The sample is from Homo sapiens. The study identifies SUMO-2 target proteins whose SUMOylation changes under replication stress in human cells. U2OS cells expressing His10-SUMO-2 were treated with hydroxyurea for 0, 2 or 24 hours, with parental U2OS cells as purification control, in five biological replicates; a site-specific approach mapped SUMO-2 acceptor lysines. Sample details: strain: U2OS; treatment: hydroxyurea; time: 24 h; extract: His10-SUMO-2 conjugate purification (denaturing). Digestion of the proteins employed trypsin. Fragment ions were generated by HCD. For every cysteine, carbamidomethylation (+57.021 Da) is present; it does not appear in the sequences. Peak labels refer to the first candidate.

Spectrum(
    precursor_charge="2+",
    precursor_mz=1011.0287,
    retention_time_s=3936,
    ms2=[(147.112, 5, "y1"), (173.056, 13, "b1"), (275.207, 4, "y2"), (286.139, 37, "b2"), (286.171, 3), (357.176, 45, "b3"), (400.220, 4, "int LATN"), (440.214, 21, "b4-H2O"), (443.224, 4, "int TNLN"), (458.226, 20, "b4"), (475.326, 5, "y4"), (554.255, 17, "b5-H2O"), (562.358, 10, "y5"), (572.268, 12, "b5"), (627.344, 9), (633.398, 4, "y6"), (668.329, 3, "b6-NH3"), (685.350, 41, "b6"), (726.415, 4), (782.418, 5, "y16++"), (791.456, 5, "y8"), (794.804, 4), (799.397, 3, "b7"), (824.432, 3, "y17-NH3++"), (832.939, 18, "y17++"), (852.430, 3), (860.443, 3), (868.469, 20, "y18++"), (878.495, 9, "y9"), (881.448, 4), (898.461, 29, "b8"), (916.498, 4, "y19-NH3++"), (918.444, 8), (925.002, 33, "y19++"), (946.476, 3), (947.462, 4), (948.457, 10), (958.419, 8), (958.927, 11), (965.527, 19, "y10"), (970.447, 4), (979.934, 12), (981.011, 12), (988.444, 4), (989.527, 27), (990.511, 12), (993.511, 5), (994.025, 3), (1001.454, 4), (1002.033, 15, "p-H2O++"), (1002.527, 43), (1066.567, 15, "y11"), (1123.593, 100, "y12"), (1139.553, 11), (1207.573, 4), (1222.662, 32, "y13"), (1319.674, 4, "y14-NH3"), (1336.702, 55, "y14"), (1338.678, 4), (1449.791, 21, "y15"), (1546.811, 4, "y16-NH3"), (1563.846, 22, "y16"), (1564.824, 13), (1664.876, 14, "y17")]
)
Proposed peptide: [+43.0058]-ELATNLNVGTSSSAASSLKK (prob. 0.99)
PTMs: carbamylation on the N-terminus
Elemental formula: C83H145N25O33
Calculated monoisotopic mass: 2020.0437 Da
Backbone bonds with an ion: 17 of 19